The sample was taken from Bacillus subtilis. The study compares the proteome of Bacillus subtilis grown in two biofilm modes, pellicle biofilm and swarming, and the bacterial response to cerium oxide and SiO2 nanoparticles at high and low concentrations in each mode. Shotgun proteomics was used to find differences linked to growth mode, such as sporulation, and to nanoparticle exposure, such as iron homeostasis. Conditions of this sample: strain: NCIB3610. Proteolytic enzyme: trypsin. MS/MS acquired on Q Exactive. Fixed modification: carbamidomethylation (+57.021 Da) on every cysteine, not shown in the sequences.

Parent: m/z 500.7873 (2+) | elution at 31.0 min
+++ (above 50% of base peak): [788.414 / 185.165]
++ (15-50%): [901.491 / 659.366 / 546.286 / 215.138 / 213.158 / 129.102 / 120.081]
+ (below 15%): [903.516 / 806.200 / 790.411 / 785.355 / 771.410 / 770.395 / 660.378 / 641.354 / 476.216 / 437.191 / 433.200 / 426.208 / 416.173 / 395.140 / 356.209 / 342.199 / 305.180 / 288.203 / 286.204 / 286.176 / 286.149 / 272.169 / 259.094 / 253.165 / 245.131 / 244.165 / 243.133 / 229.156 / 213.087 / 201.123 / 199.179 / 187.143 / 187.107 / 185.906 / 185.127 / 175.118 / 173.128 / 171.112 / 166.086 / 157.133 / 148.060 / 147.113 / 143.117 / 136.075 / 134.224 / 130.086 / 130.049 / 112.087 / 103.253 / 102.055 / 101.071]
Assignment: VLEIIREE
Estimated confidence: 99%
Mods: none
Molecular formula: C44H77N11O15
Calculated mass: 999.5601 Da
Share of listed intensity explained: 68%
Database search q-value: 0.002
From protein: DNA gyrase subunit A (gyrA, P05653)
Protein's organism: Bacillus subtilis
Precursor neutral mass: 999.560 Da
Peptide ends: one end was not made by the enzyme
Residues whose order the peaks leave open: R6-E7
Ion assignments:
y6: 788.414
a2: 185.165
y5: 659.366
b2: 213.158
y4: 546.286
y7: 901.491
int LE-CO: 215.138
int LE: 243.133
y3: 433.200
b3: 342.199
y6-H2O: 770.395
imm. E: 102.055
y3-NH3: 416.173
y1-H2O: 130.049
y5-H2O: 641.354
y2-H2O: 259.094
int RE: 286.149
imm. R-NH3: 112.087
y1: 148.060